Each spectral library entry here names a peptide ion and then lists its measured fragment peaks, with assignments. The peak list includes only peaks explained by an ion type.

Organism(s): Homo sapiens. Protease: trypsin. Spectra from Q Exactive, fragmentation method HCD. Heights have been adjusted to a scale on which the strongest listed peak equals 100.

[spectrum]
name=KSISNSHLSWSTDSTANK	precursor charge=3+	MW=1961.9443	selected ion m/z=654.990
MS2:
110.072; 12 (imm. H)
129.103; 100 (y1-H2O+)
130.087; 6 (y1-NH3+)
147.113; 16 (y1+)
159.092; 6 (imm. W)
261.156; 9 (y2+)
332.193; 6 (y3+)
377.696; 19 (b7++)
434.238; 5 (b8++)
477.755; 10 (b9++)
520.273; 5 (y5+)
617.329; 5 (b6+)
736.341; 9 (y7+)
823.381; 16 (y8+)
1009.461; 12 (y9+)
1096.493; 22 (y10+)
Reliability: 0.99

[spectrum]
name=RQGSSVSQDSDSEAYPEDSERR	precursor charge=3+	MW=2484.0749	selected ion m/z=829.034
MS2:
112.087; 7 (imm. R-NH3)
136.076; 23 (imm. Y)
157.109; 9 (y1-H2O+)
166.114; 38 (y2++)
175.119; 26 (y1+)
274.151; 94 (y4++)
288.119; 9 (internal SEA)
331.221; 13 (y2+)
331.665; 20 (y5++)
436.200; 15 (y7-NH3++)
444.711; 35 (y7++)
526.245; 14 (y8++)
547.298; 5 (y4+)
561.764; 31 (y9++)
615.321; 20 (b6+)
617.770; 8 (b12++)
645.298; 5 (y5-NH3+)
669.801; 100 (y11++)
702.349; 5 (b7+)
717.803; 6 (b14++)
770.831; 58 (y13++)
823.033; 32 (precursor-H2O+++)
823.361; 90 (precursor-NH3+++)
870.403; 11 (y7-H2O+)
871.395; 30 (y7-NH3+)
888.419; 25 (y7+)
945.438; 63 (b9+)
1034.453; 5 (y8-NH3+)
1051.487; 6 (y8+)
1147.500; 66 (b11+)
1155.989; 8 (b21++)
1156.488; 22 (y21-NH3++)
1164.994; 21 (y21++)
1363.573; 16 (b13+)
1434.605; 15 (b14+)
1597.669; 16 (b15+)
1938.797; 18 (b18+)
Reliability: 0.99